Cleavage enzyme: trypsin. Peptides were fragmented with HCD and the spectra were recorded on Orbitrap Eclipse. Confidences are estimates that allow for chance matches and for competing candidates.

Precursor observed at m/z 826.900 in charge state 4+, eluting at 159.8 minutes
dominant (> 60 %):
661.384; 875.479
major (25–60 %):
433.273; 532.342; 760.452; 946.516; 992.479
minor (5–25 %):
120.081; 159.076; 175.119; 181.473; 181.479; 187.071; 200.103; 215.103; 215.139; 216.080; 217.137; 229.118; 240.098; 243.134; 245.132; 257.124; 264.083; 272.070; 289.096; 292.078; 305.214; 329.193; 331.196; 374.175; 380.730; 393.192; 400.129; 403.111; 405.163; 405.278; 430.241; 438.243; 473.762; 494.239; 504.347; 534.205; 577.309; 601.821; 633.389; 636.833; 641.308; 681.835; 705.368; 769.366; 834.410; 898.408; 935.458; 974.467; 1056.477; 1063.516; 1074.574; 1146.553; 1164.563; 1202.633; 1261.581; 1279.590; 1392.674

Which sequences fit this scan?
[+304.2071]-QVEVDAQQC[+57.0215]MLEILDTAGTEQFTAM[+15.9949]R
Assignment confidence: almost certain

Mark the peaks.
175.119 y1, 393.192 y3, 494.239 y4, 641.308 y5, 769.366 y6, 898.408 y7, 1056.477 y9, 433.273 b1, 532.342 b2, 661.384 b3, 760.452 b4, 875.479 b5, 946.516 b6, 1074.574 b7, 1202.633 b8, 329.193 y3-CH4SO, 430.241 y4-CH4SO, 577.309 y5-CH4SO, 705.368 y6-CH4SO, 834.410 y7-CH4SO, 935.458 y8-CH4SO, 992.479 y9-CH4SO, 1063.516 y10-CH4SO, 1164.563 y11-CH4SO, 1279.590 y12-CH4SO, 1392.674 y13-CH4SO, 405.278 a1, 504.347 a2, 633.389 a3, 159.076 internal GT, 187.071 internal DA, 200.103 internal AQ, 215.103 internal VD, 215.139 internal LE-CO, 217.137 internal ML-CO, 229.118 internal VE, 243.134 internal LE, 245.132 internal ML, 257.124 internal QQ, 264.083 internal C[+57.0215]M-CO, 289.096 internal QC[+57.0215], 292.078 internal C[+57.0215]M, 374.175 internal MLE, 405.163 internal C[+57.0215]ML, 534.205 internal C[+57.0215]MLE, 120.081 immonium F, 305.214 tag ion

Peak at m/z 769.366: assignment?
m/z: 769.366 | Ion: y6 | Description: the last 6 residues (QFTAMR), charge 1+

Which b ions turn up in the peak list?
b1, b2, b3, b4, b5, b6, b7 and b8.